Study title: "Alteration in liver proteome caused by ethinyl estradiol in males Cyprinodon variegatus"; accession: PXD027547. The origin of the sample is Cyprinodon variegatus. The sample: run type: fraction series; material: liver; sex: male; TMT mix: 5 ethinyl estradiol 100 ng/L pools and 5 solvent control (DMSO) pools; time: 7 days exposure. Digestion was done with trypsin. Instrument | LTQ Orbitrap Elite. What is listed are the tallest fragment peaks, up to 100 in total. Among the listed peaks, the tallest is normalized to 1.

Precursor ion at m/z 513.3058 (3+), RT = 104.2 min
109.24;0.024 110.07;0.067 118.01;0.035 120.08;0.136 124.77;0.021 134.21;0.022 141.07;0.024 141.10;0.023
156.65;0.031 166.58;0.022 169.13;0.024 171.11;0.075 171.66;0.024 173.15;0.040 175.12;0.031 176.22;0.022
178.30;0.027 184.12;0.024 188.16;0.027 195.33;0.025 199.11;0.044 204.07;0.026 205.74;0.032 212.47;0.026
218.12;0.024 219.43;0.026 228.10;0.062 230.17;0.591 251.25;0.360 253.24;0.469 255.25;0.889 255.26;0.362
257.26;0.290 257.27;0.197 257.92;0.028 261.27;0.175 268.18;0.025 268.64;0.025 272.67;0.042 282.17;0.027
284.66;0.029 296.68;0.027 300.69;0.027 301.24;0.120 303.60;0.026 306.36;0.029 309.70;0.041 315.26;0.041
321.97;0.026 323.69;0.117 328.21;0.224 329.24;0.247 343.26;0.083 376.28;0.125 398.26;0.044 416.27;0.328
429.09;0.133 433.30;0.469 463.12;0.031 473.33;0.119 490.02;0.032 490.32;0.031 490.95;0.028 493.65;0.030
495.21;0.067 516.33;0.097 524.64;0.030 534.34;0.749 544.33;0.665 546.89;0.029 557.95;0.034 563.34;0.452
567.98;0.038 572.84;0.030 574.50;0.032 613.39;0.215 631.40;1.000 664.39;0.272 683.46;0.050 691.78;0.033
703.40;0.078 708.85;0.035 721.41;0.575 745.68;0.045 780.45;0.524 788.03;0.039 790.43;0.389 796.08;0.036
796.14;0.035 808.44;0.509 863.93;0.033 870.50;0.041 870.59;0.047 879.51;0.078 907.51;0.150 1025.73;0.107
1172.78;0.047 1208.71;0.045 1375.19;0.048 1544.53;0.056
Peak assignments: [(631.40, "y4"), (534.34, "y3"), (230.17, "intact tag"), (721.41, "b5"), (780.45, "a6"), (808.44, "b6"), (433.30, "y2"), (563.34, "b3"), (790.43, "b6-18"), (416.27, "b2"), (664.39, "b4"), (329.24, "b1"), (613.39, "y4-18"), (907.51, "b7"), (120.08, "imm F"), (376.28, "y1"), (301.24, "a1"), (516.33, "y3-18"), (879.51, "a7"), (703.40, "b5-18"), (171.11, "int(PT-28)"), (199.11, "int(PT)"), (398.26, "b2-18")]
Ranking:
#1 (tmt)-VSFTGSVPTGK(tmt), probability 99%
Formula: C64[13C]8H118N14[15N]2O20; Calculated mass: 1536.8917 Da; Mass error: +2.5 ppm; Residues the ladder does not order: none